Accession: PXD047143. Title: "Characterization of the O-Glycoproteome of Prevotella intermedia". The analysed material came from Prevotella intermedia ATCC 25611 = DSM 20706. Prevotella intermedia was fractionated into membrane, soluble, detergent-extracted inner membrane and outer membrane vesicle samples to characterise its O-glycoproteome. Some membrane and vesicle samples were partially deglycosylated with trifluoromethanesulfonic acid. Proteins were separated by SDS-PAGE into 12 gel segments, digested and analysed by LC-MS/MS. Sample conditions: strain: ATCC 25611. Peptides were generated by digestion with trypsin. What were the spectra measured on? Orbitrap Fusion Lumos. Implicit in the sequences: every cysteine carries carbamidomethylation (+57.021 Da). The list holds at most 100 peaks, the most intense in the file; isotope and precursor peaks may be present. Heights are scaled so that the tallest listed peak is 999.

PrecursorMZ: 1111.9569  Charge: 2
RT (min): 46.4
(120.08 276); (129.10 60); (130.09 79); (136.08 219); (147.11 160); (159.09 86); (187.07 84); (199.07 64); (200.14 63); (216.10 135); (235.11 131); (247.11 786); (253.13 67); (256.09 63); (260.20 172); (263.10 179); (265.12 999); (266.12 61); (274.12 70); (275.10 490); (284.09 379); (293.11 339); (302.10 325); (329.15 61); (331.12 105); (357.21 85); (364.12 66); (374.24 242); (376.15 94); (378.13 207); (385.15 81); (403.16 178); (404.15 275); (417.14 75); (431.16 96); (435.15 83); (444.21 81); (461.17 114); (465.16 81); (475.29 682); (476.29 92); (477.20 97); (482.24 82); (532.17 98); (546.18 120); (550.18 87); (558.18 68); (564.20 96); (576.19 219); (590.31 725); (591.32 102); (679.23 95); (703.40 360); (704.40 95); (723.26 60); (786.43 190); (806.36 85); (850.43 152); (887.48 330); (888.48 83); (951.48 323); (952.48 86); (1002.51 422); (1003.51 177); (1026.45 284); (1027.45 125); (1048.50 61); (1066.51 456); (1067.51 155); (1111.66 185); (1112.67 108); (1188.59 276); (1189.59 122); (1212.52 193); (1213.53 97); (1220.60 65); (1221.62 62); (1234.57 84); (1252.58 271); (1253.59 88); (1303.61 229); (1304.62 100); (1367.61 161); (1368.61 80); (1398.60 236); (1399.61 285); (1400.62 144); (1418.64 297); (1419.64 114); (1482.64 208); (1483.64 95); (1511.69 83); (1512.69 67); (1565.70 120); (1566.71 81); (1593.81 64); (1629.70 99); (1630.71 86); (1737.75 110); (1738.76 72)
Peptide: EYEGDFDDWDTM(ox)IDTNIK
Chance of being right: 0.99
Mods: oxidation on M12; Chemical formula: C96H135N21O38S; Calculated mass: 2221.8998 Da; Error: -0.2 ppm; Measured neutral mass: 2221.899 Da; Stretches of unproven order: E1-Y2, E3-D5
Peak labels: 120.08 -> imm(F); 129.10 -> y1-H2O; 130.09 -> y1-NH3; 136.08 -> imm(Y); 147.11 -> y1; 159.09 -> imm(W); 187.07 -> int. EG; 216.10 -> int. TN; 235.11 -> int. DF-CO; 260.20 -> y2; 263.10 -> int. DF; 265.12 -> a2; 266.12 -> a2 M+1; 275.10 -> b2-H2O; 284.09 -> int. EGD-H2O; 293.11 -> b2; 302.10 -> int. EGD; 331.12 -> int. DTN; 357.21 -> y3-NH3; 364.12 -> int. DTM(ox); 374.24 -> y3; 376.15 -> int. M(ox)ID; 378.13 -> int. DFD; 385.15 -> int. WDT-H2O; 403.16 -> int. WDT; 404.15 -> b3-H2O; 417.14 -> int. DDW; 435.15 -> int. GDFD; 444.21 -> int. IDTN; 461.17 -> b4-H2O; 465.16 -> int. YEGD; 475.29 -> y4; 476.29 -> y4 M+1; 477.20 -> int. DTM(ox)I; 532.17 -> int. DDWD; 576.19 -> b5-H2O; 590.31 -> y5; 591.32 -> y5 M+1; 703.40 -> y6; 704.40 -> y6 M+1; 723.26 -> b6-H2O; 786.43 -> y7-CH4SO; 850.43 -> y7; 887.48 -> y8-CH4SO; 888.48 -> y8-CH4SO M+1; 951.48 -> y8; 952.48 -> y8 M+1; 1002.51 -> y9-CH4SO; 1003.51 -> y9-CH4SO M+1; 1048.50 -> y9-H2O; 1066.51 -> y9; 1067.51 -> y9 M+1; 1188.59 -> y10-CH4SO; 1189.59 -> y10-CH4SO M+1; 1234.57 -> y10-H2O; 1252.58 -> y10; 1253.59 -> y10 M+1; 1303.61 -> y11-CH4SO; 1304.62 -> y11-CH4SO M+1; 1367.61 -> y11; 1368.61 -> y11 M+1; 1418.64 -> y12-CH4SO; 1419.64 -> y12-CH4SO M+1; 1482.64 -> y12; 1483.64 -> y12 M+1; 1565.70 -> y13-CH4SO; 1566.71 -> y13-CH4SO M+1; 1629.70 -> y13; 1630.71 -> y13 M+1; 1737.75 -> y15-CH4SO; 1738.76 -> y15-CH4SO M+1
Likely interfering peptide: IDPAANQIWWGYGTETENR (2+), giving 806.36 -> y7; 1026.45 -> y9; 1212.52 -> y10; 1398.60 -> y11; 1511.69 -> y12